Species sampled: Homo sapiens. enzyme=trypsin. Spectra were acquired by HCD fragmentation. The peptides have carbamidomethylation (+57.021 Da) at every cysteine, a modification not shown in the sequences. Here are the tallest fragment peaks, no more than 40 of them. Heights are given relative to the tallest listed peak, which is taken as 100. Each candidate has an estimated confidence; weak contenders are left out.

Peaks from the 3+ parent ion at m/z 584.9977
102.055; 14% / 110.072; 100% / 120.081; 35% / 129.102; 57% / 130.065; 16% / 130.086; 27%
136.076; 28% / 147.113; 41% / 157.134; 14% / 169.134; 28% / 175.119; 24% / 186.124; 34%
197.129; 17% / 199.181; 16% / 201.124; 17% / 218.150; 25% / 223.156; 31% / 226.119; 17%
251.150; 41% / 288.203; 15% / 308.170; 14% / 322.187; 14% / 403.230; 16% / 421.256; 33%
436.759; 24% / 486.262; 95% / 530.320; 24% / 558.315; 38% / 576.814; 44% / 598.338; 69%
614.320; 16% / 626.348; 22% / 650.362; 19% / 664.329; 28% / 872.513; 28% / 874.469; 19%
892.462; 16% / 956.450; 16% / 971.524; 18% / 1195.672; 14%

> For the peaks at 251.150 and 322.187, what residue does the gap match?
The gap amounts to 71.037; the matching residue is alanine (A) at residue mass 71.037.

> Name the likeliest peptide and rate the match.
HLAVHPPESLAVVANAK (99%)

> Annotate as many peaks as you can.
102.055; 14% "E immonium" / 110.072; 100% "H immonium" / 120.081; 35% "?" / 129.102; 57% "y1-18" / 130.065; 16% "?" / 130.086; 27% "y1-17"
136.076; 28% "?" / 147.113; 41% "y1" / 157.134; 14% "?" / 169.134; 28% "?" / 175.119; 24% "?" / 186.124; 34% "?"
197.129; 17% "?" / 199.181; 16% "?" / 201.124; 17% "y2-17" / 218.150; 25% "y2" / 223.156; 31% "a2" / 226.119; 17% "?"
251.150; 41% "b2" / 288.203; 15% "?" / 308.170; 14% "internal-AVH" / 322.187; 14% "b3" / 403.230; 16% "y4" / 421.256; 33% "b4"
436.759; 24% "y9^2" / 486.262; 95% "?" / 530.320; 24% "a5" / 558.315; 38% "b5" / 576.814; 44% "b11^2" / 598.338; 69% "y12^2"
614.320; 16% "?" / 626.348; 22% "b12^2" / 650.362; 19% "?" / 664.329; 28% "?" / 872.513; 28% "y9" / 874.469; 19% "?"
892.462; 16% "?" / 956.450; 16% "?" / 971.524; 18% "?" / 1195.672; 14% "y12"

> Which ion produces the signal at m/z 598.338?
You are looking at y12^2 at m/z 598.338, which corresponds to the last 12 residues (PPESLAVVANAK), charge 2+.